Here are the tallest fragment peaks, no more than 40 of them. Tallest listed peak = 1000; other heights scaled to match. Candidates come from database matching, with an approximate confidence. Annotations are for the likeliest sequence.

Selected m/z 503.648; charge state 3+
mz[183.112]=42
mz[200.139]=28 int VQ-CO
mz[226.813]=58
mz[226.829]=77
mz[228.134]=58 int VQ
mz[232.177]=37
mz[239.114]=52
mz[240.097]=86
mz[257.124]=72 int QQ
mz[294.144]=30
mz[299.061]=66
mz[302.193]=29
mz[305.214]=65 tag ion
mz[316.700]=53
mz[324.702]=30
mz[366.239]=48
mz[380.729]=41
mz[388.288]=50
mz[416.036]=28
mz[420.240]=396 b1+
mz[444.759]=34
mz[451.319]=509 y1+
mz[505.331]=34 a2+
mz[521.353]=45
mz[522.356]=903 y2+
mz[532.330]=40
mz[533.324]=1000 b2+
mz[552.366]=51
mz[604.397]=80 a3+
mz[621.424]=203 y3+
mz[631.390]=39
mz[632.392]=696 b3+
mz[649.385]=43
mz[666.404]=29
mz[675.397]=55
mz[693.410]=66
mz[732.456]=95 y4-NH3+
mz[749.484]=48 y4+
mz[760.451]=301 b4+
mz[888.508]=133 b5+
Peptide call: (+304.21)-N(+0.98)LVQQVAK(+304.21) (firm)
Modifications: a TMTpro tag on the N-terminus, deamidation on N1 and a TMTpro tag on K8
Order not fixed by the main ion series: none

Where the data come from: The protein sample was treated with trypsin for digestion. The peptides were measured on Orbitrap Fusion Lumos.